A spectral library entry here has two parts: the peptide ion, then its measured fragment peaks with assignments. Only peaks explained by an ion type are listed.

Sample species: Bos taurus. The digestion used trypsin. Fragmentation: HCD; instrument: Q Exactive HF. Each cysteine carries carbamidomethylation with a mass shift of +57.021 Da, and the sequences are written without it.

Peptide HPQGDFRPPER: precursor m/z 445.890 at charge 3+
158.092(65) [y1-NH3]
175.119(548) [y1]
235.120(261) [b2]
345.167(83) [b3-H2O]
398.167(158) [int. PQGD]
401.230(1000) [y6²⁺]
487.247(87) [y8²⁺]
498.270(246) [y4]
517.218(168) [b5-H2O]
535.223(54) [b5]
551.279(75) [y9²⁺]
599.804(222) [y10²⁺]
Posterior probability: 99%

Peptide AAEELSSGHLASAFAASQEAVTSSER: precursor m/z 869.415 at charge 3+
143.082(152) [b2]
175.119(404) [y1]
201.086(163) [int. AE]
216.098(337) [int. SQ]
391.195(271) [y3]
401.168(215) [b4]
478.228(686) [y4]
514.254(215) [b5]
579.271(944) [y5]
678.338(666) [y6]
749.380(1000) [y7]
878.417(861) [y8]
1006.473(535) [y9]
1066.510(342) [b11]
1093.502(609) [y10]
1164.545(293) [y11]
1207.552(182) [b25-H2O²⁺]
1224.579(535) [b13]
1371.652(218) [b14]
1513.723(303) [b16]
Posterior probability: 99%